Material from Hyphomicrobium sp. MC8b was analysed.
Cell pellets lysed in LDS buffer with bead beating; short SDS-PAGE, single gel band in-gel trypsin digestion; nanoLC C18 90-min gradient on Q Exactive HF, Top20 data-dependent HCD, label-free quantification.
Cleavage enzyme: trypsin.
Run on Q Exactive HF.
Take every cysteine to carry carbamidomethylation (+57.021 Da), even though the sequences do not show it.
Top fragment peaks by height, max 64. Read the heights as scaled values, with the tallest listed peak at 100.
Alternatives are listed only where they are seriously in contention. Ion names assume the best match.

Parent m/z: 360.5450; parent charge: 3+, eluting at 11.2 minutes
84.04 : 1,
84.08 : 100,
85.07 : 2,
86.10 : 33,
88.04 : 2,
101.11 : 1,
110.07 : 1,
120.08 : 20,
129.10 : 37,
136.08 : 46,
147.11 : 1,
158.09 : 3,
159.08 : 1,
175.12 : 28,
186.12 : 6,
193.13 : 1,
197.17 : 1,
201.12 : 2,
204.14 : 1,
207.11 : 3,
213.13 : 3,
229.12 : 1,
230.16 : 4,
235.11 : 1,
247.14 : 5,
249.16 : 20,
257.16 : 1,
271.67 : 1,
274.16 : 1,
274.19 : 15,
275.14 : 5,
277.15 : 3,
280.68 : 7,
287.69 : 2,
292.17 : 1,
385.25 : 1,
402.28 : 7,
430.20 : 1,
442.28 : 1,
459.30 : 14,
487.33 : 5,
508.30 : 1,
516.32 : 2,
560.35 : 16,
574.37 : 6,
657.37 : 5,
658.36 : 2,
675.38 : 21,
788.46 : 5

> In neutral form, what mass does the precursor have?
1078.613 Da [(m/z − 1.00728) × 3].

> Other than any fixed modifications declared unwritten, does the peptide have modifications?
Negative.

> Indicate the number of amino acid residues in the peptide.
9 amino acid residues.

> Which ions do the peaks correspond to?
175.12 (y1), 274.19 (y2), 402.28 (y3), 459.30 (y4), 230.16 (y4++), 560.35 (y5), 280.68 (y5++), 675.38 (y6), 788.46 (y7), 292.17 (b2), 158.09 (y1-NH3), 257.16 (y2-NH3), 385.25 (y3-NH3), 193.13 (y3-NH3++), 442.28 (y4-NH3), 271.67 (y5-H2O++), 657.37 (y6-H2O), 274.16 (b2-H2O), 275.14 (b2-NH3), 101.11 (a1), 159.08 (int(TG)), 186.12 (int(GK)), 201.12 (int(ID-CO)), 229.12 (int(ID)), 249.16 (int(YI-CO)), 277.15 (int(YI)), 84.08 (immonium K-NH3), 86.10 (immonium L/I), 88.04 (immonium D), 136.08 (immonium Y)

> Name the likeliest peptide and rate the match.
KYIDTGKVR (99%)

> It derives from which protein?
Protein-disulfide isomerase (SAMN04488557_2858, A0A1I7NQH5, Hyphomicrobium facile), residues 98 to 106; the same sequence is also encoded elsewhere (other genes: 1).